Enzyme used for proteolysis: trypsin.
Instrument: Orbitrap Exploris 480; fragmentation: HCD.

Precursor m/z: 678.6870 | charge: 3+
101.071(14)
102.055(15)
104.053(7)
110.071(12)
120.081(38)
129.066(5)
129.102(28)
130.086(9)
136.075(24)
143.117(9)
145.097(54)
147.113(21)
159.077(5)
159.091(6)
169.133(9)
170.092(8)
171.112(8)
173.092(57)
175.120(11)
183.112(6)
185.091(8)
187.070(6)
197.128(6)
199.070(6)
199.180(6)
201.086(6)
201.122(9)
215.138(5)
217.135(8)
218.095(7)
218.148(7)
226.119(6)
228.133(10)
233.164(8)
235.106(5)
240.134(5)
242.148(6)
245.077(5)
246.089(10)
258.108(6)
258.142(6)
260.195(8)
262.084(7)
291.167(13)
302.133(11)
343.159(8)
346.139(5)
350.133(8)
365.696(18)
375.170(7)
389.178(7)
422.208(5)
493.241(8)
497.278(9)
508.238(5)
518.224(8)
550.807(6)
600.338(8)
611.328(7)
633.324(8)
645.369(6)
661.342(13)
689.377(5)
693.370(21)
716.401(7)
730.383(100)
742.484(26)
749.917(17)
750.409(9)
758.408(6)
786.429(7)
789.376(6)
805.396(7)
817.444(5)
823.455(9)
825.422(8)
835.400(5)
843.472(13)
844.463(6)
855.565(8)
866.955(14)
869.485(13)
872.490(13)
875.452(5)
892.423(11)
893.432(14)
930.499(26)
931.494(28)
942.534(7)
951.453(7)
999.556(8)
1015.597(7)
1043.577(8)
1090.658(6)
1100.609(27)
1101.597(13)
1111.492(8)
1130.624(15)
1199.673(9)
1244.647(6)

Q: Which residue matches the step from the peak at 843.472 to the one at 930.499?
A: The observed gap, 87.027, agrees with the residue mass of serine (S), 87.032.

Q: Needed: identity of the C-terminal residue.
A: The residue is arginine (R).

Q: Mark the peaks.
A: immonium E at 102.055 | immonium F at 120.081 | internal LG-CO at 143.117 | a2 at 145.097 | internal GE-CO at 159.077 | internal LG at 171.112 | b2 at 173.092 | y1 at 175.120 | internal LS-H2O at 183.112 | internal PS at 185.091 | internal GE at 187.070 | internal AE at 201.086 | internal LS at 201.122 | internal SF at 235.106 | internal EK-H2O at 240.134 | internal EK at 258.142 | b3 at 302.133 | internal GEVG at 343.159 | y7++ at 365.696 | b5-H2O at 518.224 | y11++ at 550.807 | y12++ at 600.338 | y6 at 633.324 | y14++ at 693.370 | y7 at 730.383 | y15++ at 749.917 | y16++ at 823.455 | b8 at 835.400 | y8 at 843.472 | y17++ at 866.955 | b18-NH3++ at 893.432 | y9 at 930.499 | y18++ at 931.494 | y10 at 1043.577 | y11 at 1100.609 | y12 at 1199.673

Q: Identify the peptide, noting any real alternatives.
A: TAESFLGEVGLSIPSGEKGR (prob. 99%)

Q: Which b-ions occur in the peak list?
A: b2, b3 and b8.

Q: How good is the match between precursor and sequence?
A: Compared with the calculated m/z (678.6883), the error amounts to -1.8 ppm.

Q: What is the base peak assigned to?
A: The ion observed at m/z 730.383 is y7. It represents the last 7 residues (PSGEKGR), charge 1+.